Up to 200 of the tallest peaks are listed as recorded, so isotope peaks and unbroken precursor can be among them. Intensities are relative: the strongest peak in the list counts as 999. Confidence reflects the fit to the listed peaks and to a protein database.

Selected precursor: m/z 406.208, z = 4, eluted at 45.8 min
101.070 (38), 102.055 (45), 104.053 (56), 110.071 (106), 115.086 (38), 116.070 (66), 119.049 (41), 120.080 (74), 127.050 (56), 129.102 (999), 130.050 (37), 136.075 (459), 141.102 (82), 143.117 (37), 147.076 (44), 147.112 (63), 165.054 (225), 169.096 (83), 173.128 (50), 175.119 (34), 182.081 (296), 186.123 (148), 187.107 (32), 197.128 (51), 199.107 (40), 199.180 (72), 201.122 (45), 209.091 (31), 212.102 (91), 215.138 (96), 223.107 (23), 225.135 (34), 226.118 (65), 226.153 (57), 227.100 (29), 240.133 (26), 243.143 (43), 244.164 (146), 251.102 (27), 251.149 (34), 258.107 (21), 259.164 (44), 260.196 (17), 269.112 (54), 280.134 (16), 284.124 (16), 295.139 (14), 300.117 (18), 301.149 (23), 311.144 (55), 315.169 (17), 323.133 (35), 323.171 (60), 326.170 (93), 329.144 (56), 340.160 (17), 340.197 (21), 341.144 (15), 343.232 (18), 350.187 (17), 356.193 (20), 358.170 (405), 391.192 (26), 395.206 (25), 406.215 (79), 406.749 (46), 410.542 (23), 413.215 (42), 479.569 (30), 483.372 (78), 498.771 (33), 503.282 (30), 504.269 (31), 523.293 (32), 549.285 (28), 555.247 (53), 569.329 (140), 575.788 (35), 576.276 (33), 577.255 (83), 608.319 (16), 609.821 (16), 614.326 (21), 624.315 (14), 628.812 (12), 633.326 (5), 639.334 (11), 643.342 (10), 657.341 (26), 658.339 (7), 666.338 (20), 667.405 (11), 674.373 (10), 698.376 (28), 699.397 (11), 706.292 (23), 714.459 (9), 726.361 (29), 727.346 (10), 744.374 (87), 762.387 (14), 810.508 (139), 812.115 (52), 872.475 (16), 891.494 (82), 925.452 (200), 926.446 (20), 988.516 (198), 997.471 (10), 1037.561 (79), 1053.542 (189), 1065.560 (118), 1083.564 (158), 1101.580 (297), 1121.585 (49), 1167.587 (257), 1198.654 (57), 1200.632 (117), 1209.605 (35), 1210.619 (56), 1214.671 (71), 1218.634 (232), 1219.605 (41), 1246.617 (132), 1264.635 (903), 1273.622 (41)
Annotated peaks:
- 182.08: y1 +Y
- 269.11: y2 +S
- 925.45: y8
- 1053.54: y9 +K
- 1167.59: y10 +N
- 1264.64: y11 +P
- 479.57: y13^3 +GD
- 186.12: b2 +GK
- 243.14: b3 +G
- 358.17: b4 +D
- 504.27: b10^2
- 251.10: y2-H2O
- 575.79: y10-NH3^2
- 1246.62: y11-H2O
- 624.32: y11-NH3^2
- 169.10: b2-NH3
- 225.14: b3-H2O
- 226.12: b3-NH3
- 340.16: b4-H2O
- 341.14: b4-NH3
- 301.15: internal-KGD
- 340.20: internal-PNK
- 104.05: imm M
- 136.08: imm Y
Match: GKGDPNKPRGKMSSY, probability 0.99
PTMs: none; Share of listed intensity explained: 36%; Bonds covered: 9 of 14; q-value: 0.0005; Protein match: High mobility group protein B2 (Hmgb2, P30681); Location: 2-16; Protein's organism: Mus musculus; Order taken from the database: G1-K2, P8-G10, K11-S13

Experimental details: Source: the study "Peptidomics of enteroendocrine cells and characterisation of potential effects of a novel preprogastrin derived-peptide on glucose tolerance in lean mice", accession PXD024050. Origin (species): Mus musculus. The analysis was done without digesting the sample with a protease. These spectra were measured on Q Exactive.